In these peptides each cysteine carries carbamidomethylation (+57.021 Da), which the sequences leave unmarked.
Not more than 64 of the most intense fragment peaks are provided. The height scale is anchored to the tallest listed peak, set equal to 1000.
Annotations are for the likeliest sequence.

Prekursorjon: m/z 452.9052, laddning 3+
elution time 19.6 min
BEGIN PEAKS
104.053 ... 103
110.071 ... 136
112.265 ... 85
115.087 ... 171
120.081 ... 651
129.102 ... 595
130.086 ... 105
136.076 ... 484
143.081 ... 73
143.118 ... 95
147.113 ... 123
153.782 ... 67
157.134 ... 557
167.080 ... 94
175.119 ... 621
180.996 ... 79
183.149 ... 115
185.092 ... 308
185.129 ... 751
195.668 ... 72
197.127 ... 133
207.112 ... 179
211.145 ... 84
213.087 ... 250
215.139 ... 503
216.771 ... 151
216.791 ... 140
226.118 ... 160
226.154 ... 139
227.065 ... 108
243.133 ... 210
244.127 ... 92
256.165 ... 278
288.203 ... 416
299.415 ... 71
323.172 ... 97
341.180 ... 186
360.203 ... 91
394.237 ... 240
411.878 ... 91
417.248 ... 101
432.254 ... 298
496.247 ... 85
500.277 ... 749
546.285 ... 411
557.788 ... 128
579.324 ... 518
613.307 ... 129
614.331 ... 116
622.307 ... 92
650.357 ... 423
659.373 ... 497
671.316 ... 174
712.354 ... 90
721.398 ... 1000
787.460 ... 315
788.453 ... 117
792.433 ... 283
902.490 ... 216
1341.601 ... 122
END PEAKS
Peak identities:
- y1 +R, 175.119
- y2 +I, 288.203
- y3 +E, 417.248
- y4 +E, 546.285
- y5 +L, 659.373
- y6 +K, 787.460
- y6^2, 394.237
- y7 +D, 902.490
- y8^2 +P, 500.277
- y9^2 +D, 557.788
- y10^2 +E, 622.307
- b2 +IE, 243.133
- y10-18^2, 613.307
- a2, 215.139
- int. PDK, 341.180
- int. PDKLEE, 712.354
Putative IDs:
#1 IEDPDKLEEIR, probability 0.99
Theoretical neutral mass: 1355.6933 Da | Precursor error: +0.4 ppm | Intensity explained: 33% | Backbone bonds with an ion: 10 of 10 | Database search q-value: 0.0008 | Protein match: T-complex protein 1, alpha subunit (H312_01621, A0A059F1W6) | Precursor neutral mass: 1355.694 Da | Order taken from the database: none

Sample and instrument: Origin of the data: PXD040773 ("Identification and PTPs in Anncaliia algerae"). Taxon: Anncaliia algerae. The sample: material: purified polar tubes from germinated spores; extract: total extract: 2.5% SDS with 100 mM DTT. The digestion used trypsin. Fragmentation was carried out by HCD, with Q Exactive HF as the instrument.